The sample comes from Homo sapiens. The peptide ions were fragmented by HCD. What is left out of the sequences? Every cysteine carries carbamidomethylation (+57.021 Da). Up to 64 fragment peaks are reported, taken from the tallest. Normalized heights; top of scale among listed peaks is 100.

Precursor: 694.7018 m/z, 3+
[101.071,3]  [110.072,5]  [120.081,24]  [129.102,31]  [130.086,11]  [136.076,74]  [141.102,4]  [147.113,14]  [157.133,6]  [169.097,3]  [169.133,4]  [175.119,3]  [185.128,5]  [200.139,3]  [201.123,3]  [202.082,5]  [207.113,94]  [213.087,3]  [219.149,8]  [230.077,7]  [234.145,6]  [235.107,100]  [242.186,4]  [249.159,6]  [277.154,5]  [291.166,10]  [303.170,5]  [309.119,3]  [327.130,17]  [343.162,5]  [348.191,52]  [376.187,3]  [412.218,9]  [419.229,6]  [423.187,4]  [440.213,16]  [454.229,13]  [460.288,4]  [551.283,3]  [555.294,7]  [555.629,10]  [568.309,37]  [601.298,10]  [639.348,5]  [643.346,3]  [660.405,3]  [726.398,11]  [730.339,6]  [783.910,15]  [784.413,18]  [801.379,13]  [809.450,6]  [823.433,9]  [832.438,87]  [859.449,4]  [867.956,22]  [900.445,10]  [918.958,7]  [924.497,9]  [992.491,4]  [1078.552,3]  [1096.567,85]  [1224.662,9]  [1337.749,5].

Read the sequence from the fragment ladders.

Precursor neutral mass is 2081.084 Da (m/z 694.7018, charge state 3+).

y ions, from the C-terminus, starting at water plus a proton (19.018):
y1 147.113: +128.095 = K
y2 234.145: +87.032 = S
y3 291.166: +57.021 = G
y4 454.229: +163.063 = Y
y5 601.298: +147.069 = F
y6 730.339: +129.041 = E
y7 801.379: +71.040 = A
y8 900.445: +99.066 = V
y10 1096.567: +196.122 = a gap consistent with P + V
y11 1224.662: +128.095 = K
y12 1337.749: +113.087 = L/I
Whole peptide (MH+) minus the last y ion: 744.34 = an unread stretch

b series read N-terminus first; origin at a proton (1.007):
b2 235.107: +234.100 = a gap consistent with A + Y, or F + S, or H + P
b3 348.191: +113.084 = L/I
b4 419.229: +71.038 = A

From b 419.229, y 1337.749 and the neutral mass: 326.12 = maybe Y + Y

That gives [gap 234.100]LA[gap 326.12]LK[gap 196.122]VAEFYGSK; these steps do not settle the rest. Each L may be isoleucine.

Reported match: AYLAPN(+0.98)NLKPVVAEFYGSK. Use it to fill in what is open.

AY accounts for the 234.100 gap (calc. 234.100).
PN(+0.98)N accounts for the 326.12 gap (calc. 326.123).
PV accounts for the 196.122 gap (calc. 196.121).
Total: 2081.083 Da calculated, 2081.084 Da from the precursor.

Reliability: 0.90
Next best: AYLAPNN(+0.98)LKPVVAEFYGSK (prob. 0.05)
What each peak is (top candidate): 147.113 (y1), 234.145 (y2), 291.166 (y3), 454.229 (y4), 601.298 (y5), 730.339 (y6), 801.379 (y7), 900.445 (y8), 1096.567 (y10), 1224.662 (y11), 1337.749 (y12), 726.398 (y13²⁺), 783.910 (y14²⁺), 832.438 (y15²⁺), 867.956 (y16²⁺), 924.497 (y17²⁺), 235.107 (b2), 348.191 (b3), 419.229 (b4), 129.102 (y1-H2O), 130.086 (y1-NH3), 1078.552 (y10-H2O), 823.433 (y15-H2O²⁺), 859.449 (y16-NH3²⁺), 207.113 (a2), 141.102 (internal AP-CO), 157.133 (internal LA-CO), 169.097 (internal AP), 185.128 (internal LA), 202.082 (internal N(+0.98)N-CO), 213.087 (internal PN(+0.98)), 230.077 (internal N(+0.98)N), 242.186 (internal LK), 249.159 (internal YL-CO), 277.154 (internal YL), 327.130 (internal PN(+0.98)N), 343.162 (internal N(+0.98)NL), 440.213 (internal PN(+0.98)NL), 568.309 (internal PN(+0.98)NLK), 643.346 (internal PVVAEF), 120.081 (F immonium), 136.076 (Y immonium), 784.413 (y14²⁺ iso1)